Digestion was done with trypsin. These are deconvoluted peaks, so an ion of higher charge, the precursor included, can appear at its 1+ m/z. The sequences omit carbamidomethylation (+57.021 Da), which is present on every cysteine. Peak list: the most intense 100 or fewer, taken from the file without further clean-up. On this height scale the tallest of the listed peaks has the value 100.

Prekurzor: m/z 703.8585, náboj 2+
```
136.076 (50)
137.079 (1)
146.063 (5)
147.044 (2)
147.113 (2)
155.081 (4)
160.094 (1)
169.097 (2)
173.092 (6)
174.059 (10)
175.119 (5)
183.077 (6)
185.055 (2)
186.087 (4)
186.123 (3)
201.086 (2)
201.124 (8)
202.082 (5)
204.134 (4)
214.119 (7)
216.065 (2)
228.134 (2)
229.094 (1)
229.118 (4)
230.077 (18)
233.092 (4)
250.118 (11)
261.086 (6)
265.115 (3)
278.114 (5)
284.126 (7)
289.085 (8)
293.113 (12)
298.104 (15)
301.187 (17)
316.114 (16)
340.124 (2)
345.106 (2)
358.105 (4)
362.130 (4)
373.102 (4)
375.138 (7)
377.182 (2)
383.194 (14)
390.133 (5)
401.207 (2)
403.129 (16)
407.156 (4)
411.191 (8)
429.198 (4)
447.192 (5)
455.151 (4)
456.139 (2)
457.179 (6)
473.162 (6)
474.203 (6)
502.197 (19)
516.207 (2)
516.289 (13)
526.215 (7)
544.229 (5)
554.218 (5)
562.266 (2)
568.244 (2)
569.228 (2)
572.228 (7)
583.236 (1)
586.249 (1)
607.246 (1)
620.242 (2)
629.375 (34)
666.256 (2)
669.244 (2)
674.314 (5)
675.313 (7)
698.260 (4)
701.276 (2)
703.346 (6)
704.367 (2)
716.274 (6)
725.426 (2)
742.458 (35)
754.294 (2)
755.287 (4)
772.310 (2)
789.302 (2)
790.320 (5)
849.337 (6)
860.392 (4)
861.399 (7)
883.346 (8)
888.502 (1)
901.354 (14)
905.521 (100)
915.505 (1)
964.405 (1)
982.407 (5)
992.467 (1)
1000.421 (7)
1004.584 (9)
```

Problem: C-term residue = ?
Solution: Arginine, written R.

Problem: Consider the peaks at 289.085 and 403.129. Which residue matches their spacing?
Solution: The observed gap, 114.044, agrees with the residue mass of asparagine (N), 114.043.

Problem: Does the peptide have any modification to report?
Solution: Yes. To be listed: acetylation on the N-terminus.

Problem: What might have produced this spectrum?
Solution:
- (ac)-MDNVYILNNLR (confidence 0.99)

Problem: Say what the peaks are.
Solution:
Imm-Y: 136.076
Imm-Y isotope: 137.079
a1: 146.063
b1: 174.059
y1: 175.119
internal-NV-CO: 186.123
internal-DN-CO: 202.082
internal-NV: 214.119
internal-LN: 228.134
internal-NN: 229.094
internal-DN: 230.077
b2: 289.085
a3: 375.138
internal-NVY: 377.182
b3: 403.129
a4: 474.203
b4: 502.197
y4: 516.289
y5: 629.375
y6-NH3: 725.426
y6: 742.458
y7-NH3: 888.502
y7: 905.521
y8: 1004.584

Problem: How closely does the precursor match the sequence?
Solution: The calculated value is m/z 703.8585, and the resulting error is 0.0 ppm.

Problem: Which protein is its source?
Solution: ATP-binding cassette subfamily G member 4 isoform X2 (LOC118264971, A0A9R0CYE7, Spodoptera frugiperda), residues 1 to 11; the same sequence is also encoded elsewhere (other genes: 1).

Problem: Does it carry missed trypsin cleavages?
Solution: No.

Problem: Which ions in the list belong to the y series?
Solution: y1, y4, y5, y6, y7 and y8.